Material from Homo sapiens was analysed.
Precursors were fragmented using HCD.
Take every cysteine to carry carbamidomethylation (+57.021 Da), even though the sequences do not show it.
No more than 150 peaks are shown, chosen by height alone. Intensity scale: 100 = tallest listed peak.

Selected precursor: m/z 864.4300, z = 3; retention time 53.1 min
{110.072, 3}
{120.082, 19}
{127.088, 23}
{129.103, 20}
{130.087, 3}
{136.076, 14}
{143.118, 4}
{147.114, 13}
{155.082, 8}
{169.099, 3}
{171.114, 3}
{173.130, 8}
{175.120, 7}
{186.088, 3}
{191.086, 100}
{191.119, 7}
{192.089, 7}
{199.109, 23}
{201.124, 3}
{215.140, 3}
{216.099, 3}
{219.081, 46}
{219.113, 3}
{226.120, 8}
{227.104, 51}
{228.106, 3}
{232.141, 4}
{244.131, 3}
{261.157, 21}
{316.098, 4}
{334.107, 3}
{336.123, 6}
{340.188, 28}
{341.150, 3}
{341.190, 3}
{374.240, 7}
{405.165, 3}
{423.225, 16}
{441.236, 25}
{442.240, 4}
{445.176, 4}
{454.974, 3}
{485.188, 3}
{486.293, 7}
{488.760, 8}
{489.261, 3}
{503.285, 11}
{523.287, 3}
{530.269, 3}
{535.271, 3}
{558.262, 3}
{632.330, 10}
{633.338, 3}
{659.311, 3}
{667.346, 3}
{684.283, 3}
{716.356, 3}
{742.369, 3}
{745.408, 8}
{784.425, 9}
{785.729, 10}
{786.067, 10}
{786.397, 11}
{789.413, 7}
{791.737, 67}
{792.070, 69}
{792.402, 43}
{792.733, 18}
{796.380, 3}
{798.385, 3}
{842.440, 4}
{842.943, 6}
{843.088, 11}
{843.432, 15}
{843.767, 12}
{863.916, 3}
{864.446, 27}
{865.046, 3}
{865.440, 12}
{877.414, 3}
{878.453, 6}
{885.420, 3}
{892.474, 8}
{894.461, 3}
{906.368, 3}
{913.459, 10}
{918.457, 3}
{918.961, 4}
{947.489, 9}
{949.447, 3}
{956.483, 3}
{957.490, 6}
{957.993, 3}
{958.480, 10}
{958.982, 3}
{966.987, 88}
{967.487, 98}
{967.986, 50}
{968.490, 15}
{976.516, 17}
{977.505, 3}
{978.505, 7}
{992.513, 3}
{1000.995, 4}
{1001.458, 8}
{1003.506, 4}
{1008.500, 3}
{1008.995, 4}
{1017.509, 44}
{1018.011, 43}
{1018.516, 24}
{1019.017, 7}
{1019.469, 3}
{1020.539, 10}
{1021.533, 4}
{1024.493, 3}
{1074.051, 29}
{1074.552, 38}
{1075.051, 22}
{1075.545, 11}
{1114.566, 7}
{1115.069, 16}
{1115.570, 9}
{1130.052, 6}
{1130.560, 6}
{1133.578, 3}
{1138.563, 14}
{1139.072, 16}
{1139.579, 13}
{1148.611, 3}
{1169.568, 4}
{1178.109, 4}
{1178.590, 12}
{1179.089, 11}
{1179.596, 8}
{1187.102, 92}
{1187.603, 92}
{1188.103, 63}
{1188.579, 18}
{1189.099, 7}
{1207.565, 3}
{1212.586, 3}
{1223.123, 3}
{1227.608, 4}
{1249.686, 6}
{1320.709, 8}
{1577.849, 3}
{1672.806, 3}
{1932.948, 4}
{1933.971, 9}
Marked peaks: y1 = 147.114, y2 = 261.157, y3 = 374.240, y4 = 503.285, y5 = 632.330, y6 = 745.408, y7 = 892.474, y8 = 1020.539, y10 = 1249.686, y11 = 1320.709, y13 = 1577.849, y13 2+ = 789.413, y15 2+ = 918.457, y16 = 1932.948, y16 2+ = 966.987, y17 2+ = 1017.509, y18 2+ = 1074.051, y19 2+ = 1138.563, y20 2+ = 1187.102, y20 3+ = 791.737, b2 = 219.081, b4 = 445.176, b5 = 558.262, b6 = 659.311, b8 = 885.420, y1-H2O = 129.103, y1-NH3 = 130.087, y2-NH3 = 244.131, y8-NH3 = 1003.506, y16-NH3 2+ = 958.480, y17-H2O 2+ = 1008.500, y19-NH3 2+ = 1130.052, y20-H2O 2+ = 1178.109, y20-NH3 2+ = 1178.590, b2-CH4SO = 155.082, a2 = 191.086, a5 = 530.269, precursor-CH4SO 3+ = 843.088, internal AP = 169.099, internal TP-CO = 171.114, internal TP = 199.109, internal LT = 215.140, internal PE = 227.104, internal PEL = 340.188, internal PELT = 441.236, internal PEEE = 485.188, internal PEEEQA = 684.283, immonium F = 120.082, a2 M+1 = 192.089, internal PE M+1 = 228.106, internal PEL M+1 = 341.190, internal PELT M+1 = 442.240, y5 M+1 = 633.338, y20 3+ M+1 = 792.070, y20 3+ M+2 = 792.402, y20 3+ M+3 = 792.733, y15 2+ M+1 = 918.961, y16-NH3 2+ M+1 = 958.982, y16 2+ M+1 = 967.487, y16 2+ M+2 = 967.986, y16 2+ M+3 = 968.490, y17-H2O 2+ M+1 = 1008.995, y17 2+ M+1 = 1018.011, y17 2+ M+2 = 1018.516, y17 2+ M+3 = 1019.017, y18 2+ M+1 = 1074.552, y18 2+ M+2 = 1075.051, y18 2+ M+3 = 1075.545, y19-NH3 2+ M+1 = 1130.560, y19 2+ M+1 = 1139.072, y19 2+ M+2 = 1139.579, y20-NH3 2+ M+1 = 1179.089, y20-NH3 2+ M+2 = 1179.596, y20 2+ M+1 = 1187.603, y20 2+ M+2 = 1188.103
Best hit: M(+15.99)APELTPEEEQATKQFLEEINK 0.99
Modifications: oxidation on M1; Elemental formula: C112H179N27O41S; Monoisotopic mass: 2590.2472 Da; Share of listed intensity explained: 76%; Taxon: Homo sapiens; Stretches of unproven order: M1-A2, E10-Q11, T13-K14